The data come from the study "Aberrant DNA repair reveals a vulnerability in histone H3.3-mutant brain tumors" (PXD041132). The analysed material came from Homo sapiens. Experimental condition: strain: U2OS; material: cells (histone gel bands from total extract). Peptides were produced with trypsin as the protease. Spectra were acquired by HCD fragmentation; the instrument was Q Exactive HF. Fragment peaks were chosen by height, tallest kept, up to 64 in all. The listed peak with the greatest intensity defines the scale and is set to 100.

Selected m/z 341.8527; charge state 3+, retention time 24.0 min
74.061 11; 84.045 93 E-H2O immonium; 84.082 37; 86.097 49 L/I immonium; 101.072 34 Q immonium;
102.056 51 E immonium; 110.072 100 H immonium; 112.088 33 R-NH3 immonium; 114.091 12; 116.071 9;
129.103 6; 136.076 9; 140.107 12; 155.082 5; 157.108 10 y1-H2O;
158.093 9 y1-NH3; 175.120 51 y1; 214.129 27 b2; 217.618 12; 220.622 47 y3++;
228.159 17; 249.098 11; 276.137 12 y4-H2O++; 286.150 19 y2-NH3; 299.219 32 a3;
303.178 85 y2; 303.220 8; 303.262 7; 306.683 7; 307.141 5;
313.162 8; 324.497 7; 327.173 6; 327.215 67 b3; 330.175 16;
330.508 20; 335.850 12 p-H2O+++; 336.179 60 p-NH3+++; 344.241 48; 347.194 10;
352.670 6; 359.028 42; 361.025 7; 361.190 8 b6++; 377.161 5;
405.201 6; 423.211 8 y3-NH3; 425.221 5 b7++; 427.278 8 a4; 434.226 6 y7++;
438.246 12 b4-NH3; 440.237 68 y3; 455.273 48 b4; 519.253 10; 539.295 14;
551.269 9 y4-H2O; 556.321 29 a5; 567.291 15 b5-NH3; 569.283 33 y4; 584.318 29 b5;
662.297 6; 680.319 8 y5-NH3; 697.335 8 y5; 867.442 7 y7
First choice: RGLQEHQR, almost certain
Modifications: none | Formula: C41H70N18O13 | Calculated monoisotopic mass: 1022.5370 Da | Precursor error: -0.7 ppm | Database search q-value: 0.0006 | From protein: Mitochondrial inner membrane protein Mpv17 (MPV17, P39210) | Organism: Homo sapiens | Precursor neutral mass: 1022.536 Da